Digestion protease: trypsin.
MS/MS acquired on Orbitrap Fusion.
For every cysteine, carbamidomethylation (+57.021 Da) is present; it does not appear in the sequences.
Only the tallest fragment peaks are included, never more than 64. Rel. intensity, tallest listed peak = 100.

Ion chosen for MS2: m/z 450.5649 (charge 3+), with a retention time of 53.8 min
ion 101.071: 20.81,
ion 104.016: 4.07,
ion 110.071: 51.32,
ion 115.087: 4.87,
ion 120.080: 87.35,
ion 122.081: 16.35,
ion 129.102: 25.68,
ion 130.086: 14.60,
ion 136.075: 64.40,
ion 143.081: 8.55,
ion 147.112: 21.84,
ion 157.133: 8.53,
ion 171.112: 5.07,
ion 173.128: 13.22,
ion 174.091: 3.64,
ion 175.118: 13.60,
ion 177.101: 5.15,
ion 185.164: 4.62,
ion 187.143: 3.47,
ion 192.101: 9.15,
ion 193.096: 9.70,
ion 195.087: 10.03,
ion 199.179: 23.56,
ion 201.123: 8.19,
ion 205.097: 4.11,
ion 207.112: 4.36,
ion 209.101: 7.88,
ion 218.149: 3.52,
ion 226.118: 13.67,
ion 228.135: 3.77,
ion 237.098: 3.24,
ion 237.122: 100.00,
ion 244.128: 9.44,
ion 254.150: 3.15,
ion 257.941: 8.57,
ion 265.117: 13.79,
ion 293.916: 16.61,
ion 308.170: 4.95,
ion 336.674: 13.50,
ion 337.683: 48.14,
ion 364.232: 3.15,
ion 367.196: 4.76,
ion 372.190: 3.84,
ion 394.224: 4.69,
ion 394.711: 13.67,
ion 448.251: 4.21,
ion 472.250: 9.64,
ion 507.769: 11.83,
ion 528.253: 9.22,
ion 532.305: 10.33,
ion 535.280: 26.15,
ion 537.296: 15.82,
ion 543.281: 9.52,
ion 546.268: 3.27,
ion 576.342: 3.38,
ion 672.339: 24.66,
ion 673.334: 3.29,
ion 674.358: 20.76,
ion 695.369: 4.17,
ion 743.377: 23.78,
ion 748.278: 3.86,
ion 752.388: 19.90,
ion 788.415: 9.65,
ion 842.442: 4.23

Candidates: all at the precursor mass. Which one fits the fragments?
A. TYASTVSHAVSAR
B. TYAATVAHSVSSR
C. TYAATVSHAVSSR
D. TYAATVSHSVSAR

B, which is TYAATVAHSVSSR. Totals of matched b and y ions: 4 for A, 12 for B, 9 for C and 8 for D.

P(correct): 99%
Explained peaks: 110.071 -> imm H; 136.075 -> imm Y; 175.118 -> y1; 226.118 -> internal AAT-H2O; 237.122 -> a2; 244.128 -> internal AAT; 265.117 -> b2; 308.170 -> internal VAH; 336.674 -> y6++; 372.190 -> y7++; 448.251 -> y4; 472.250 -> y9++; 507.769 -> y10++; 535.280 -> y5; 543.281 -> y11++; 672.339 -> y6; 743.377 -> y7; 842.442 -> y8